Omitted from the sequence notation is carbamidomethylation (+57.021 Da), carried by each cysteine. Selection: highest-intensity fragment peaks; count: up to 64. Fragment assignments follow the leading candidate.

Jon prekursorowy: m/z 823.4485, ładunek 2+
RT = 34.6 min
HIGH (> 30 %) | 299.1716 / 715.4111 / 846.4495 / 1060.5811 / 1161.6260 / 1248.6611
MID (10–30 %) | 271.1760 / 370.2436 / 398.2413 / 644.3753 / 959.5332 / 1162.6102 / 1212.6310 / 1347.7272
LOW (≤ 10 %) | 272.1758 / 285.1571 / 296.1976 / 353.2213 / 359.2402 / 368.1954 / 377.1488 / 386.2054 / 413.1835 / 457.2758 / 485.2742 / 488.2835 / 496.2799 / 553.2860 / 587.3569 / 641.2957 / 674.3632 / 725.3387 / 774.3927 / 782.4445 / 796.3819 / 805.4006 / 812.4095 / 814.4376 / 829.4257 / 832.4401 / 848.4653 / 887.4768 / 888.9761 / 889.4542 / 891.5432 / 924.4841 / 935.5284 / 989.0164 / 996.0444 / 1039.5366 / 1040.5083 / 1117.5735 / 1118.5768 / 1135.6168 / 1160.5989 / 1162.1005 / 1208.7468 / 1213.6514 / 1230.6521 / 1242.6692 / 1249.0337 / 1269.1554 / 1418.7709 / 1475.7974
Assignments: y(12) (1248.6611); y(8) (846.4495); b(4) (299.1716); y(11) (1161.6260); y(10) (1060.5811); y(7) (715.4111); y(9) (959.5332); y(6) (644.3753); y(13) (1347.7272); a(5) (370.2436); a(4) (271.1760); b(5) (398.2413); y(8)-NH3 (829.4257); y(4) (488.2835); p-H2O 2+ (814.4376); y(5) (587.3569); y(3) (359.2402); y(15) (1475.7974); b(6) (485.2742); b(9)-H2O (782.4445); y(14) (1418.7709); a(6) (457.2758); y(12)-H2O (1230.6521); y(13) 2+ (674.3632)
Leading candidate: GLGAVSTTLMAGVELAR
Confidence in the match: 0.99
PTMs: none
Molecular formula: C70H124N20O23S
Precursor mass error: -2.7 ppm
Intensity explained: 68%
Taxon: Myxococcus xanthus
Observed mass: 1644.882 Da
Residues whose order the peaks leave open: G1-L2, L15-R17

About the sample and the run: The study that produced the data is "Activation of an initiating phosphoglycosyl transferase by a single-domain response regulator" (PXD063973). Source species: Myxococcus xanthus DK 1622. Conditions of this sample: strain: DK1622 background; material: cells. The digestion used trypsin. Spectra from Orbitrap Exploris 480, fragmentation method HCD.